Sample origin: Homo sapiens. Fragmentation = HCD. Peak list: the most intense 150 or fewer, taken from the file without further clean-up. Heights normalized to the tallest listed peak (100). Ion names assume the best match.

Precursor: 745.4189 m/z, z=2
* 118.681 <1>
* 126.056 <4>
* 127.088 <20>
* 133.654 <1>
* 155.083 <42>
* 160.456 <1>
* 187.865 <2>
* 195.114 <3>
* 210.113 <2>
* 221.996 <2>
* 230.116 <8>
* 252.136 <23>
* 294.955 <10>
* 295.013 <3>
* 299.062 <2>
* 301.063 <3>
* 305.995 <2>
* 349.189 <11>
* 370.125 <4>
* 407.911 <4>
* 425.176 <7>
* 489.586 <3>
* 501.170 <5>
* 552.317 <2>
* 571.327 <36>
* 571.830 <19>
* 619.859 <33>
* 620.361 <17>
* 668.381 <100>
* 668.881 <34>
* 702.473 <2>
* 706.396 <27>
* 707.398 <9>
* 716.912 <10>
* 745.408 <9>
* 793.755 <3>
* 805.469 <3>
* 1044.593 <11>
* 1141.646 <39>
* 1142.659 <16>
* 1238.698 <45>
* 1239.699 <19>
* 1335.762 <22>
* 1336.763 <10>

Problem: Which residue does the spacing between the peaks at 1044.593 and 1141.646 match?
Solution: They sit 97.053 apart, and that matches proline (P) (residue mass 97.053).

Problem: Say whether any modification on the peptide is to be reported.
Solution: Negative.

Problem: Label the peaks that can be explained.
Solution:
- y6, 552.317
- y8 +PG, 706.396
- y9 +V, 805.469
- y12 +PAA, 1044.593
- y13 +P, 1141.646
- y13^2+, 571.327
- y14 +P, 1238.698
- y14^2+, 619.859
- y15 +P, 1335.762
- y15^2+, 668.381
- y16^2+ +P, 716.912
- b2 +GP, 155.083
- b3 +P, 252.136
- b4 +P, 349.189
- a2, 127.088
- PP internal, 195.114
- y13^2+ 13C, 571.830
- y14^2+ 13C, 620.361
- y15^2+ 13C, 668.881
- y8 13C, 707.398
- y13 13C, 1142.659
- y14 13C, 1239.699
- y15 13C, 1336.763

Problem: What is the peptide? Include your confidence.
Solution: GPPPPPAAVPGPGPGPK
Confidence: 99%

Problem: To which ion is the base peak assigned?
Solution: m/z 668.381 is identified as y15^2+, representing the last 15 residues (PPPPAAVPGPGPGPK), charge 2+.

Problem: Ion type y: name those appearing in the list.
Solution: y6, y8, y9, y12, y13, y14, y15 and y16.

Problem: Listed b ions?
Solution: b2, b3 and b4.